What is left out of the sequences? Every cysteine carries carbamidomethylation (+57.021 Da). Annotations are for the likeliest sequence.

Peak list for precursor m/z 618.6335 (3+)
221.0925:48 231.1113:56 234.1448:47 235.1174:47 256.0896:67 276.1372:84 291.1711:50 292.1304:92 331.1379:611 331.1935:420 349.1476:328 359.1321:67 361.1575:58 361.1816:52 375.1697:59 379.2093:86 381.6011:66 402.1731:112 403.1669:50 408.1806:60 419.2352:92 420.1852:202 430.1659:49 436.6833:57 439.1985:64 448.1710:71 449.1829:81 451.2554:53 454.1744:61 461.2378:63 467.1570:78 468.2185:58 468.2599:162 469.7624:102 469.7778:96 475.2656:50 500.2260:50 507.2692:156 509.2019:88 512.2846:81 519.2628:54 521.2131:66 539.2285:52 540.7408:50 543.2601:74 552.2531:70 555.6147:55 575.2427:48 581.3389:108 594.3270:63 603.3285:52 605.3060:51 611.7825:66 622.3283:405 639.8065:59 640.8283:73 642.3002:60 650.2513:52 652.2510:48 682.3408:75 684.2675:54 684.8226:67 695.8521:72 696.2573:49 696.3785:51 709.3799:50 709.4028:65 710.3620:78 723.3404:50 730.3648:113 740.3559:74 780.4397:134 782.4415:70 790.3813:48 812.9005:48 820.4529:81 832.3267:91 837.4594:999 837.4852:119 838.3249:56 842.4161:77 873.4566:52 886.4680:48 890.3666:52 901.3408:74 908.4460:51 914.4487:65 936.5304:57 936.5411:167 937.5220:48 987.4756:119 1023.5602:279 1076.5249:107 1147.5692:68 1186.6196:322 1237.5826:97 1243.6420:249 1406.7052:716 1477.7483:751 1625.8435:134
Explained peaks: y2 +SK at 234.14, y3 +P at 331.19, y4 +H at 468.26, y5 +L at 581.34, y5(2+) at 291.17, y6 +Q at 709.40, y7 +A at 780.44, y8 +G at 837.46, y8(2+) at 419.24, y9 +V at 936.53, y10 +S at 1023.56, y10(2+) at 512.28, y11 +Y at 1186.62, y12 +G at 1243.64, y12(2+) at 622.33, y13 +Y at 1406.71, y14 +A at 1477.75, y15(2+) +F at 812.90, y14-H2O(2+) at 730.36, b4-H2O at 359.13, b5-H2O at 430.17, b7-H2O at 650.25, YG internal at 221.09, HP internal at 235.12, GFA internal at 276.14, AYG internal at 292.13, QLH internal at 379.21, GFAY internal at 439.20
Ranked matches:
- GDGFAYGYSVGAQLHPSK	99%
Mods: none | Mass error: +2.3 ppm | Intensity explained: 49% | Bonds covered: 14 of 17 | Protein match: Long-chain fatty acid transport protein (CCNA_02179, A0A0H3CA13) | Taxon: Caulobacter vibrioides | Precursor neutral mass: 1852.879 Da

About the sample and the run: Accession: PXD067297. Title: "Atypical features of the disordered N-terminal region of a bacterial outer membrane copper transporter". Organism of origin: Caulobacter vibrioides NA1000. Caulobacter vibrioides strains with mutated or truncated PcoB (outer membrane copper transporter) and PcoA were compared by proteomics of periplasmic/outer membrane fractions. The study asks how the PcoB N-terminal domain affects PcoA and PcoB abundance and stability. Experimental condition: strain: NA1000; medium: PYE. The digesting enzyme was trypsin. Instrument of acquisition: timsTOF Pro.